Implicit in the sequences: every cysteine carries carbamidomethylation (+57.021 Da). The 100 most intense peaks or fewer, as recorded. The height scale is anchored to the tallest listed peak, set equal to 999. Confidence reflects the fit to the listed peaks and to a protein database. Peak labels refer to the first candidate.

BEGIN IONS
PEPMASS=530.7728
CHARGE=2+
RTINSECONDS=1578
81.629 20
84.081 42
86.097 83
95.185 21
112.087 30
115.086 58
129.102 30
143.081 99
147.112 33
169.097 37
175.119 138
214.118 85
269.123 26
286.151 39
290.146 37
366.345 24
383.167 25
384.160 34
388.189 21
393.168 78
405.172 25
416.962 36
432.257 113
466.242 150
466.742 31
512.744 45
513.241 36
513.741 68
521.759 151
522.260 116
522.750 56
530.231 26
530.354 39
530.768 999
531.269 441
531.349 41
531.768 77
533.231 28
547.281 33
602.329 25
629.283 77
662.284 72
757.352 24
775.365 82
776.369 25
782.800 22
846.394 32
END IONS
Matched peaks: y1 = 175.119, y4 = 432.257, y5 = 547.281, y8^2+ = 466.242, b2 = 286.151, b5 = 629.283, b2-17 = 269.123, precursor-18^2+ = 521.759, precursor^2+ = 530.768, imm L/I = 86.097, imm R-17 = 112.087, y8^2+ isotope = 466.742, precursor-18^2+ isotope = 522.260, precursor^2+ isotope = 531.269, precursor^2+ 2nd isotope = 531.768
Peptide candidates:
1) ERLDDVSAR (firm)
Calculated monoisotopic mass: 1059.5309 Da | Precursor mass error: +0.2 ppm | Protein match: Putative cysteine ligase BshC (bshC, A0ABN3Z9N7) | Residues: 41-49 | Neutral mass: 1059.531 Da
Likely co-fragmented peptide: AAAALEQDDR, 2+, precursor 530.26. Ions: b2 = 143.081, b3 = 214.118, y2 = 290.146, y3 = 405.172, y4 = 533.231, y7 = 846.394

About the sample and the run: The sample analysed here came from Bacillus atrophaeus ATCC 9372. Experimental condition: strain: ATCC 9372; material: spores; extract: SDS-PAGE single band, trypsin digest. Enzyme: trypsin. The mass spectrometer was Q Exactive HF.